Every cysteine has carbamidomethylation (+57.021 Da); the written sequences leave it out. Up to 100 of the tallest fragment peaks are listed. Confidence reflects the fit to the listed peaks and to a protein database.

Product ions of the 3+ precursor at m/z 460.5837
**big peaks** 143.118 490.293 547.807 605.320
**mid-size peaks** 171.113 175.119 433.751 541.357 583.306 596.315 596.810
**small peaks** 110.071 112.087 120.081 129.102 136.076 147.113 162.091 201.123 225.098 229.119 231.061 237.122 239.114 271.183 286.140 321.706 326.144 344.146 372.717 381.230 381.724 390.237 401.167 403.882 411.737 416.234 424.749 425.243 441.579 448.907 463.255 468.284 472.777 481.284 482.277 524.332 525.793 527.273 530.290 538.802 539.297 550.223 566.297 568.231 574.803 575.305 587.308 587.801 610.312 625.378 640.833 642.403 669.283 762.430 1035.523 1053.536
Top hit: GLDDLSHTPLRR
Probability: 0.99
PTMs: none
Share of listed intensity explained: 87%
Bonds covered: 9 of 11
Order taken from the database: P9-R11
What each peak is: 110.07 = immonium H; 112.09 = immonium R-NH3; 143.12 = a2; 171.11 = b2; 175.12 = y1; 201.12 = int LS; 225.10 = int SH; 229.12 = int LD; 231.06 = int DD; 239.11 = int HT; 271.18 = y4(2+); 286.14 = b3; 321.71 = y5(2+); 326.14 = int SHT; 344.15 = int LDD; 381.23 = y6-H2O(2+); 381.72 = y6-NH3(2+); 390.24 = y6(2+); 401.17 = b4; 403.88 = y10(3+); 424.75 = y7-H2O(2+); 433.75 = y7(2+); 441.58 = y11(3+); 481.28 = y8-H2O(2+); 490.29 = y8(2+); 524.33 = y4-NH3; 538.80 = y9-H2O(2+); 539.30 = y9-NH3(2+); 541.36 = y4; 547.81 = y9(2+); 596.32 = y10-H2O(2+); 596.81 = y10-NH3(2+); 605.32 = y10(2+); 625.38 = y5-NH3; 642.40 = y5; 762.43 = y6-NH3

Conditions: Conditions of this sample: run type: standard. The fragments were produced by HCD. Source: synthetic peptides.